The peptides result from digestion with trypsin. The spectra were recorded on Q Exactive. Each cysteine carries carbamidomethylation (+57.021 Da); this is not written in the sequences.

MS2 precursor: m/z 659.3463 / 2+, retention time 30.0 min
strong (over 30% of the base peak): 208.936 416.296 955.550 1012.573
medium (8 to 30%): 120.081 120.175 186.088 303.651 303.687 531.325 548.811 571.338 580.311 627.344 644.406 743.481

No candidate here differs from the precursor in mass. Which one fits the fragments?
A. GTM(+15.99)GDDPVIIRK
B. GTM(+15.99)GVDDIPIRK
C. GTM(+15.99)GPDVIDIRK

Answer: C

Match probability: 0.99
Peak identities: 416.296 y3, 531.325 y4, 580.311 y10++, 627.344 p-CH4SO++, 644.406 y5, 743.481 y6, 955.550 y8, 1012.573 y9